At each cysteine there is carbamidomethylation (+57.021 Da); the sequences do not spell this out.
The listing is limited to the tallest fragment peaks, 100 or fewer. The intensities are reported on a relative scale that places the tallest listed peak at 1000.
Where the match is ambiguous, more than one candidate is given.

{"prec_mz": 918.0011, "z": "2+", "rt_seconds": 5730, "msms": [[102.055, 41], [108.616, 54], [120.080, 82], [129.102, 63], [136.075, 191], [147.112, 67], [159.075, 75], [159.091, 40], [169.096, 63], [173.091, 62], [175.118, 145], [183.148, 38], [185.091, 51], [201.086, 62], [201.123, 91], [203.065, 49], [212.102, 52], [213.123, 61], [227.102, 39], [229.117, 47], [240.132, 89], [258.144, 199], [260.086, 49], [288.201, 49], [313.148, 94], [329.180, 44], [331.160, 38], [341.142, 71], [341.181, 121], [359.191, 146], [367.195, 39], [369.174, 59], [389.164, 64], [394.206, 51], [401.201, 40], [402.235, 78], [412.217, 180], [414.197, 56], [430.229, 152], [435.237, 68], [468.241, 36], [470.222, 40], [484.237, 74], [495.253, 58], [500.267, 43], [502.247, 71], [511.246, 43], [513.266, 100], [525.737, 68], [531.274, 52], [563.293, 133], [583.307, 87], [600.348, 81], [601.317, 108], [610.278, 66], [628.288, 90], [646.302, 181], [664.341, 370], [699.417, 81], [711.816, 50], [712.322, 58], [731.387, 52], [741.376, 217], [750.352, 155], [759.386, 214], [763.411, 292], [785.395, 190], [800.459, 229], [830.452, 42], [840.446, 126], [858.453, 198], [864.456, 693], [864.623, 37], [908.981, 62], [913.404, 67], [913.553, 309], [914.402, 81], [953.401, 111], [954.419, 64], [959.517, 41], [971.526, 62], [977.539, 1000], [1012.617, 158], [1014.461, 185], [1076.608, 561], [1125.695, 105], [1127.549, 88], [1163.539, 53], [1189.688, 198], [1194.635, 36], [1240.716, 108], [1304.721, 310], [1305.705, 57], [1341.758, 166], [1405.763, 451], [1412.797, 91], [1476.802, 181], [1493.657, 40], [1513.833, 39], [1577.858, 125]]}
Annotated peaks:
  175.118 y1
  288.201 y2
  435.237 y3
  563.293 y4
  664.341 y5
  763.411 y6
  864.456 y7
  977.539 y8
  1076.608 y9
  1189.688 y10
  1304.721 y11
  1405.763 y12
  1476.802 y13
  1577.858 y14
  159.075 b2
  258.144 b3
  359.191 b4
  430.229 b5
  531.274 b6
  646.302 b7
  759.386 b8
  858.453 b9
  971.526 b10
  600.348 y5-CH4SO
  699.417 y6-CH4SO
  800.459 y7-CH4SO
  1012.617 y9-CH4SO
  1125.695 y10-CH4SO
  1240.716 y11-CH4SO
  1412.797 y13-CH4SO
  830.452 y15-NH3²⁺
  240.132 b3-H2O
  341.181 b4-H2O
  412.217 b5-H2O
  513.266 b6-H2O
  628.288 b7-H2O
  741.376 b8-H2O
  840.446 b9-H2O
  402.235 a5
  731.387 a8
  173.091 internal TA
  201.123 internal VT
  229.117 internal DL
  329.180 internal VTQ
  389.164 internal TATD
  401.201 internal ATDL
Possible identities:
- TGVTATDLVLTVTQM(ox)LR	very high, 99%
Mods: oxidation on M15 | Chemical formula: C78H139N21O27S | Share of listed intensity explained: 67% | Cleavages seen: 15 of 16 | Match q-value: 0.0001 | From protein: aconitate hydratase (AXG93_1409s1050, A0A176WHX0) | Organism: Marchantia polymorpha | Order not fixed by the main ion series: T1-G2

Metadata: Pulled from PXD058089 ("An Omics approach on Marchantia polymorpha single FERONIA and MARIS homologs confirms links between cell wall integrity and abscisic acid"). The analysed material came from Marchantia polymorpha. Sample details: run type: fraction series; material: thallus with rhizoids; pooled conditions: Tak-1, Tak-2, Mpfer-1, Mpmri-1; extract: strong cation exchange fractionation; fraction: SCX fraction 7. Digestion: trypsin. Spectra were recorded on Q Exactive Plus using HCD fragmentation.